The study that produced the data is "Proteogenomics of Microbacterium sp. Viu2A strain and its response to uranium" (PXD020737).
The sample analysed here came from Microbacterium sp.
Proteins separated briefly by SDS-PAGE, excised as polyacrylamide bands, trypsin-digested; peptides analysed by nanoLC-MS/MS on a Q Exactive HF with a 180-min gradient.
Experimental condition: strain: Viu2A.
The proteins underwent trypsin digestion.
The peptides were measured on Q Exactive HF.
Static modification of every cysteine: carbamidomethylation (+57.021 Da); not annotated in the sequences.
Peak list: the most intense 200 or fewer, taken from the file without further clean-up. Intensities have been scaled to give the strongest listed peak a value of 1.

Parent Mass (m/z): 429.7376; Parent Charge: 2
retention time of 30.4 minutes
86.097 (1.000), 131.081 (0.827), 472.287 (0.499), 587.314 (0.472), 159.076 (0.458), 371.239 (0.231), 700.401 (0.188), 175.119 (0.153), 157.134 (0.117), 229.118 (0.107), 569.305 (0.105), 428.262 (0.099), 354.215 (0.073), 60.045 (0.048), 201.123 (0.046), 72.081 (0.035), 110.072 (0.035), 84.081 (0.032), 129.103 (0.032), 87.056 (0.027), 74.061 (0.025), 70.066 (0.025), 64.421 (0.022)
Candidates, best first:
1) SALDTPVR (prob. 0.99)
Modified residues: none; Formula: C36H63N11O13; Calculated monoisotopic mass: 857.4607 Da; Precursor error: -0.0 ppm; Matched intensity: 92%; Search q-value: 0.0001; Observed mass: 857.461 Da; Order not shown by the fragments: S1-A2, P6-V7
Annotated peaks:
60.045,a(1)
70.066,immonium P
72.081,immonium V
74.061,immonium T
86.097,immonium L/I
131.081,a(2)
159.076,b(2)
175.119,y(1)
201.123,int(LD-CO)
229.118,int(LD)
354.215,y(3)-NH3
371.239,y(3)
472.287,y(4)
569.305,y(5)-H2O
587.314,y(5)
700.401,y(6)